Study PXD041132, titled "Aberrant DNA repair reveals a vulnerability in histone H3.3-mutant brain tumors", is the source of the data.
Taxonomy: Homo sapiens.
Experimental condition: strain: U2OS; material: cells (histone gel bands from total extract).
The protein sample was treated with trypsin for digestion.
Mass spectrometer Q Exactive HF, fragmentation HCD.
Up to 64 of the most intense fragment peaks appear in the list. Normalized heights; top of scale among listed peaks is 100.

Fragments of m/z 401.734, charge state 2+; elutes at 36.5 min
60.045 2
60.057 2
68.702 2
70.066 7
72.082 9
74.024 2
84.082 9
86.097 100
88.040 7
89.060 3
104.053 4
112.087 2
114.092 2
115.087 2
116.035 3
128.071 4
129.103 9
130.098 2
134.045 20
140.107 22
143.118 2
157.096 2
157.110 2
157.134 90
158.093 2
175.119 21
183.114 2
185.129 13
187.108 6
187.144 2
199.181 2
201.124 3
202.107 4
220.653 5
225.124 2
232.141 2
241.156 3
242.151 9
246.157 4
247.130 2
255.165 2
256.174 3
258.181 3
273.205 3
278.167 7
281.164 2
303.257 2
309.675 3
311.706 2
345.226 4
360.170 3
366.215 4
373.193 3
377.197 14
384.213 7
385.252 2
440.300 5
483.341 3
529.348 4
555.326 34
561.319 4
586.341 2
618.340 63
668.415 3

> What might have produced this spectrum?
AIGK(prop)MAR (0.90)

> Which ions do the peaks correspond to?
| m/z | ion |
|---|---|
| 86.097 | Imm-L/I |
| 104.053 | Imm-M |
| 112.087 | Imm-R-NH3 |
| 157.110 | y1-H2O |
| 157.134 | a2 |
| 158.093 | y1-NH3 |
| 175.119 | y1 |
| 185.129 | b2 |
| 242.151 | b3 |
| 246.157 | y2 |
| 281.164 | y4++ |
| 309.675 | y5++ |
| 360.170 | y3-NH3 |
| 366.215 | y6++ |
| 373.193 | int(GK(prop)M) |
| 377.197 | y3 |
| 561.319 | y4 |
| 618.340 | y5 |

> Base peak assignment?
m/z: 86.097 | Ion: Imm-L/I | Description: the immonium ion of leucine or isoleucine